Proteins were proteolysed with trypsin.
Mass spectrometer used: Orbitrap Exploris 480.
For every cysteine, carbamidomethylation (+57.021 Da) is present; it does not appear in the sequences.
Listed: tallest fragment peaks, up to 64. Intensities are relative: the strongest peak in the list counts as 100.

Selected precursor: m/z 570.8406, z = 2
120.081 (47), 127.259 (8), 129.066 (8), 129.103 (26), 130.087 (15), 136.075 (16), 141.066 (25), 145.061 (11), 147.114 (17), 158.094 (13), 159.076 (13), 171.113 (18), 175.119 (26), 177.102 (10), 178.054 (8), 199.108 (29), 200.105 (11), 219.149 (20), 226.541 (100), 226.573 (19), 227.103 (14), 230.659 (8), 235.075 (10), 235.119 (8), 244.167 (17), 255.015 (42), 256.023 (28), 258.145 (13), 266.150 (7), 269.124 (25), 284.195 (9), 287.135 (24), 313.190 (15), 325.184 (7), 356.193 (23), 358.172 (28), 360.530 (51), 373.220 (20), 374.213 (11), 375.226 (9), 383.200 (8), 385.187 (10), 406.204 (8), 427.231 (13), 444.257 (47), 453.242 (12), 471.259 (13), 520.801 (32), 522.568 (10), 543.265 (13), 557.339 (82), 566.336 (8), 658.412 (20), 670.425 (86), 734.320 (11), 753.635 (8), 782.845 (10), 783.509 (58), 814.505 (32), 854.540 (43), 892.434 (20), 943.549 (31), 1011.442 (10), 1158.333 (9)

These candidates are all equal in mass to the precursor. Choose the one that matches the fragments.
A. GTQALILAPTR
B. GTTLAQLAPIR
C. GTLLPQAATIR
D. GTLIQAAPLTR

Candidate A, GTQALILAPTR. Totals of matched b and y ions: 11 for A, 2 for B, 2 for C and 3 for D.

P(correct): 0.99
Assignments: y_6 at 670.425; y_5 at 557.339; y_7 at 783.509; y_4 at 444.257; y_8 at 854.540; b_4 at 358.172; y_1 at 175.119; b_3-H2O at 269.124; b_2-H2O at 141.066; b_3 at 287.135; y_3-NH3 at 356.193; y_3 at 373.220; b_5 at 471.259; y_1-NH3 at 158.094; b_2 at 159.076; y_4-NH3 at 427.231; b_5-H2O at 453.242; b_6-H2O at 566.336
Likely co-fragmented peptide: TPEGVVLAVEK/2 at m/z 571.33, with y_1 at 147.114; b_2 at 199.108; y_3 at 375.226; y_6 at 658.412; y_8 at 814.505; y_9 at 943.549